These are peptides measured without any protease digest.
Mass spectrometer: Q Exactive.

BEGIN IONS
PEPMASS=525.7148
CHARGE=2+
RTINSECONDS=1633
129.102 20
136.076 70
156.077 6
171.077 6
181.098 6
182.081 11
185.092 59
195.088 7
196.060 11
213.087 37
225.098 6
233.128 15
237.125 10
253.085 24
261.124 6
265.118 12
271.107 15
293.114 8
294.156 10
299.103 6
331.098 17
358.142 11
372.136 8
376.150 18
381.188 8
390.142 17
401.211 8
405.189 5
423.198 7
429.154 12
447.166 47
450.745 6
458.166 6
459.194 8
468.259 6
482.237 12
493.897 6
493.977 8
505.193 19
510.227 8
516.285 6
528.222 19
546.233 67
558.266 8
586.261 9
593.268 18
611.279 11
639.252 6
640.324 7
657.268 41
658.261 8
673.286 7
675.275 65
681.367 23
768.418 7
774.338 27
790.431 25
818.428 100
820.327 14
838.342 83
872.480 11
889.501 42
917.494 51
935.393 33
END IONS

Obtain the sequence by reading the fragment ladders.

The precursor ion (m/z 525.7148, charge 2+) has a neutral mass of 1049.415 Da.

With water plus a proton (19.018) as the starting point, the y ladder from the C-terminus reads:
y2 253.085: +234.067 = possibly C + M, or M(+15.99) + S
y3 390.142: +137.057 = H
y4 447.166: +57.024 = G
y5 546.233: +99.067 = V
y6 675.275: +129.042 = E
y7 838.342: +163.067 = Y
y8 935.393: +97.051 = P
Final y -> MH+: 115.03 = D

b ladder as read from the N-terminus, with a proton (1.007) as the base:
b2 213.087: +212.080 = possibly D + P
b3 376.150: +163.063 = Y
b4 505.193: +129.043 = E

That gives DPYEVGH{234.067}; these steps do not settle the rest.

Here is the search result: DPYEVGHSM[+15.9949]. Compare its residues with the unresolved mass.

The gap of 234.067 is SM[+15.9949], calculated 234.067.
The whole peptide comes to 1049.412 Da, against 1049.415 measured.

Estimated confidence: almost certain, 99%
Ions assigned:
136.076  immonium Y
185.092  a2
195.088  GH internal
213.087  b2
225.098  HS internal
233.128  PY-CO internal
253.085  y2
261.124  PY internal
265.118  YE-CO internal
293.114  YE internal
294.156  VGH internal
358.142  b3-H2O
372.136  y3-H2O
376.150  b3
381.188  VGHS internal
390.142  y3
423.198  EVGH internal
429.154  y4-H2O
447.166  y4
459.194  y8-H2O^2
482.237  y5-CH4SO
505.193  b4
528.222  y5-H2O
546.233  y5
611.279  y6-CH4SO
657.268  y6-H2O
675.275  y6
774.338  y7-CH4SO
820.327  y7-H2O
838.342  y7
935.393  y8